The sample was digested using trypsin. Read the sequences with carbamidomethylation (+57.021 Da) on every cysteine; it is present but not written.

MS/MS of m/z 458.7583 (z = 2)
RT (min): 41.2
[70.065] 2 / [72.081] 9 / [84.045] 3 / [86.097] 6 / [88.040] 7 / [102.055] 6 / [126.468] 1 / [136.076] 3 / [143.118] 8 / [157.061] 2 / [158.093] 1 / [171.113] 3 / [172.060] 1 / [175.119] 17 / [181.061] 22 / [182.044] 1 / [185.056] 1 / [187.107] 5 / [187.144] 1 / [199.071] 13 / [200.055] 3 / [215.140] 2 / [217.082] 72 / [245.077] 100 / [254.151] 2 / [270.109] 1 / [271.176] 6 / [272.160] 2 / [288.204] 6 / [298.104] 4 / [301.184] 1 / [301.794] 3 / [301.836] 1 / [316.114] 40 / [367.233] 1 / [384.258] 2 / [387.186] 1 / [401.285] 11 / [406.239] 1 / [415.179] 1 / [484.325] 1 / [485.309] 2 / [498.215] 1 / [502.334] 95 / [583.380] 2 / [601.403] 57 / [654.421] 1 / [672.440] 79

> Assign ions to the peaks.
y1 +R = 175.119 | y2 +L = 288.204 | y3 +L = 401.285 | y4 +T = 502.334 | y5 +V = 601.403 | y6 +A = 672.440 | b2 +DE = 245.077 | b3 +A = 316.114 | b4 +V = 415.179 | y1-NH3 = 158.093 | y2-NH3 = 271.176 | y3-NH3 = 384.258 | y4-H2O = 484.325 | y4-NH3 = 485.309 | b3-H2O = 298.104 | b5-H2O = 498.215 | a1 = 88.040 | a2 = 217.082 | a4 = 387.186 | internal AV-CO = 143.118 | internal AV = 171.113 | internal TL-CO = 187.144 | internal TL = 215.140 | internal AVT-H2O = 254.151 | internal AVT = 272.160 | imm. V = 72.081 | imm. E-H2O = 84.045 | imm. L/I = 86.097 | imm. E = 102.055

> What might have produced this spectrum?
DEAVTLLR
Certainty: 99%
Not ruled out: none found

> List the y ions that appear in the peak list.
y1, y2, y3, y4, y5 and y6.

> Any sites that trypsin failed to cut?
The peptide contains none.

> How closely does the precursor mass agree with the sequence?
The m/z should be 458.7585 in theory, so the error is -0.5 ppm.

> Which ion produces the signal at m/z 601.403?
The peak at m/z 601.403 is the ion y5, which here means the last 5 residues (VTLLR), charge 1+.